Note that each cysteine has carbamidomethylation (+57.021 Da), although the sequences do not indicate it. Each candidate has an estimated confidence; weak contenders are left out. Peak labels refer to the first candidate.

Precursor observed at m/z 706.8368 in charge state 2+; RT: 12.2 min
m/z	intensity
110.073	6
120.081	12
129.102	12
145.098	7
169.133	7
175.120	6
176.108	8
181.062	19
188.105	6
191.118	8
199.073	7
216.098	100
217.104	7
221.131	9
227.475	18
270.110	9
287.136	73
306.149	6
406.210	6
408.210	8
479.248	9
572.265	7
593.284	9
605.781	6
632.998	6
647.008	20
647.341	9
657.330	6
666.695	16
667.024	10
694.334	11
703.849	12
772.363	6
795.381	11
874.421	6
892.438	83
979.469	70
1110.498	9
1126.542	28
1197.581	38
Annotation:
- 408.21: y4+
- 479.25: y5+
- 593.28: y6+
- 694.33: y7+
- 795.38: y8+
- 892.44: y9+
- 979.47: y10+
- 1126.54: y11+
- 1197.58: y12+
- 216.10: b2+
- 287.14: b3+
- 129.10: y1-H2O+
- 874.42: y9-H2O+
- 199.07: b2-NH3+
- 270.11: b3-NH3+
- 188.11: a2+
- 572.27: int(PTTNAS)
- 120.08: immonium F
Peptide call: SQAFSPTTNASSSK (almost certain, 99%)
Precursor error: +0.8 ppm; Explained intensity: 71%; Backbone bonds with an ion: 9 of 13; Measured neutral mass: 1411.659 Da; Stretches of unproven order: S1-Q2, S11-K14

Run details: Digestion enzyme: trypsin. MS/MS on Q Exactive HF, fragmentation by HCD.